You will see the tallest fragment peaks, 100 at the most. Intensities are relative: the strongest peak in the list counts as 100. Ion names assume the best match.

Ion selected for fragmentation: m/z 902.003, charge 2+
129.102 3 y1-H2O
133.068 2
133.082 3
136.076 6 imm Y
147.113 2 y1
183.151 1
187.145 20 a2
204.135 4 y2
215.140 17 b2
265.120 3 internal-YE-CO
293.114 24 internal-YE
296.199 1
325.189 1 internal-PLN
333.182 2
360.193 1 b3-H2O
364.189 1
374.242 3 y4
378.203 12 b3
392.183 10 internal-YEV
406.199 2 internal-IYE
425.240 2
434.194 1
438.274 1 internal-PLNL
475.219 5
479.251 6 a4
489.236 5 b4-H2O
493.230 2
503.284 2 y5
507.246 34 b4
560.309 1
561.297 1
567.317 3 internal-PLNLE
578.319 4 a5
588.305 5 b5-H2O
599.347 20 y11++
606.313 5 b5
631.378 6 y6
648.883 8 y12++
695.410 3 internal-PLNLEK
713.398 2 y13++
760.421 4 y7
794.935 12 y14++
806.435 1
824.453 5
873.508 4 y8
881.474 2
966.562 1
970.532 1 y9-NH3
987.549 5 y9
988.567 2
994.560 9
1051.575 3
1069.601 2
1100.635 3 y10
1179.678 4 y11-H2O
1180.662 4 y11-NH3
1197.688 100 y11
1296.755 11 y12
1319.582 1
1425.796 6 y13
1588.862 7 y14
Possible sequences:
* TIYEVPLNLEKEGLGK, low, 50%
* TIYEVPLNLEKEGIGK, low, 50%
The sequence fits with Ile and with Leu.

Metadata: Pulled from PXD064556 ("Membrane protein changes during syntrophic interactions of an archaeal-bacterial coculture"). The study covers Nitratidesulfovibrio vulgaris str. Hildenborough and Methanococcus maripaludis S2. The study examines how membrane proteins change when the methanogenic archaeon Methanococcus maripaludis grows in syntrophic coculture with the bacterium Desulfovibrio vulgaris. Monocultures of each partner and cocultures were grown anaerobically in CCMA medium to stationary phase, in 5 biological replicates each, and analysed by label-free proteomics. Conditions of this sample: treatment: monoculture; material: whole cells; medium: CCMA medium, anaerobic, 37 °C; time: stationary phase. Protein cleavage by trypsin. Which instrument and fragmentation? Orbitrap Exploris 480 and HCD.